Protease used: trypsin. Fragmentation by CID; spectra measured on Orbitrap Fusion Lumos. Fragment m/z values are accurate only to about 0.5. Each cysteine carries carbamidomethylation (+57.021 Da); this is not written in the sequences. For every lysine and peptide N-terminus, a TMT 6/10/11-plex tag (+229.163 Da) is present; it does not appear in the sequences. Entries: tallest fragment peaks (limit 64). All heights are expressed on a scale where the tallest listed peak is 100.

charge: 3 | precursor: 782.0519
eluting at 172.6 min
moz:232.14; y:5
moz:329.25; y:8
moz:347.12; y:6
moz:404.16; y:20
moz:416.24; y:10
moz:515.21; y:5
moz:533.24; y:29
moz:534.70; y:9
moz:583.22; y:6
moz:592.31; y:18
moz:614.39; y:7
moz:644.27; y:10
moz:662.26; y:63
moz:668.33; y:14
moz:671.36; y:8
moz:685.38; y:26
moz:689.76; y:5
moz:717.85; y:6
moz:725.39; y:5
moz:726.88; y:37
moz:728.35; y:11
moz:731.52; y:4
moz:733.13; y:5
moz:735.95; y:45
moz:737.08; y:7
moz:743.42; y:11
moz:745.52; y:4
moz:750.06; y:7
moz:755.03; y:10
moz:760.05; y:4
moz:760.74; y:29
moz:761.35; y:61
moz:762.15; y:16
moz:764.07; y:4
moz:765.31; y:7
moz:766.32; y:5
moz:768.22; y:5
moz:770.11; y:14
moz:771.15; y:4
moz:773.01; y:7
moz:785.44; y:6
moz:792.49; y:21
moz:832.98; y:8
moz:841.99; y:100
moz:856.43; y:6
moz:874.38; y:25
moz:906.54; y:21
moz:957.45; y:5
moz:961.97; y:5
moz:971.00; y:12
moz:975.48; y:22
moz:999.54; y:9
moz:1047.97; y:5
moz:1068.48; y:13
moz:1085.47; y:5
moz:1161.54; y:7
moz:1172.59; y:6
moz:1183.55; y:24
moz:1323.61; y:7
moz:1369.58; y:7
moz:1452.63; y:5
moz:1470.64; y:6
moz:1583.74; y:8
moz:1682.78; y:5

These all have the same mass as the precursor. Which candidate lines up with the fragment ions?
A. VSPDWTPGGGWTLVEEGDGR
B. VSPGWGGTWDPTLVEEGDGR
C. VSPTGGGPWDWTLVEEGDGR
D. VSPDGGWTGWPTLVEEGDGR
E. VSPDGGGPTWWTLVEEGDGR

The answer is C.

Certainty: confident
Peak annotations:
232.14 y2
329.25 b1
347.12 y3
404.16 y4
416.24 b2
515.21 y5-H2O
533.24 y5
534.70 b9++
583.22 b10-H2O++
592.31 b10++
614.39 b4
644.27 y6-H2O
662.26 y6
671.36 b5
685.38 b11++
726.88 b12-H2O++
728.35 b6
735.95 b12++
761.35 y7
785.44 b7
792.49 b13++
832.98 b14-H2O++
841.99 b14++
856.43 y8-H2O
874.38 y8
906.54 b15++
957.45 y9-H2O
961.97 b16-H2O++
971.00 b16++
975.48 y9
999.54 b17++ or y19-H2O++
1047.97 b18-H2O++
1068.48 b9
1085.47 b19++
1161.54 y10
1183.55 b10
1369.58 b11
1452.63 b12-H2O
1470.64 b12
1583.74 b13
1682.78 b14